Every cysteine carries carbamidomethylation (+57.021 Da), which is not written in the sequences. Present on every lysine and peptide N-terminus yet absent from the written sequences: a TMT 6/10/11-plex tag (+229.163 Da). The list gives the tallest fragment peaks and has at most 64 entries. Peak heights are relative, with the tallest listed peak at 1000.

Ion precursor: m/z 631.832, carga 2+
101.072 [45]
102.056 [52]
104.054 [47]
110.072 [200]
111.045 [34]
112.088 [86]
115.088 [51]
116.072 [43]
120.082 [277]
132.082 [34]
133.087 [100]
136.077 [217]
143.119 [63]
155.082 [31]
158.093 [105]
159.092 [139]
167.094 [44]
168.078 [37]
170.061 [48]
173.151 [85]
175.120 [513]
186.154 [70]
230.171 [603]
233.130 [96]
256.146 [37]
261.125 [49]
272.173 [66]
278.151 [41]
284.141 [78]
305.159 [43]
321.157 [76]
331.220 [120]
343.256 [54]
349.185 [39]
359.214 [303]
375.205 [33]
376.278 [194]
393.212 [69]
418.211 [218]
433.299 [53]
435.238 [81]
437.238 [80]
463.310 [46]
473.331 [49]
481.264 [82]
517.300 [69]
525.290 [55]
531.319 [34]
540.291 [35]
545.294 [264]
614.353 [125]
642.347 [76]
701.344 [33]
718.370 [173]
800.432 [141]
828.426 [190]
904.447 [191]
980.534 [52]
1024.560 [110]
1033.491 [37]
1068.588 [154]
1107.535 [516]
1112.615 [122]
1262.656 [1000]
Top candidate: EWPWPYR (confidence 0.98)
Modifications: only the fixed ones | Calculated mass: 1261.6447 Da | Backbone bonds with an ion: 5 of 6 | Protein: CDP-glucose 4,6-dehydratase (rfbG, Q0K7P9) | Taxon: Cupriavidus necator
Peak identities:
ion	m/z
y1	175.120
y3	435.238
y5	718.370
y6	904.447
b1	359.214
b2	545.294
b3	642.347
b4	828.426
y1-NH3	158.093
y2-NH3	321.157
y3-NH3	418.211
y5-NH3	701.344
a1	331.220
a2	517.300
a3	614.353
a4	800.432
prec	1262.656
imm. E	102.056
imm. R-NH3	112.088
imm. Y	136.077
imm. W	159.092
tag ion	230.171

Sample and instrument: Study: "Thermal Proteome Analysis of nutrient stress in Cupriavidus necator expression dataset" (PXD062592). Taxonomy: Cupriavidus necator H16. Sample details: strain: H16; material: cells. Protein cleavage by trypsin. Which instrument? Q Exactive. Note that fragments of known charge are reported as if singly charged.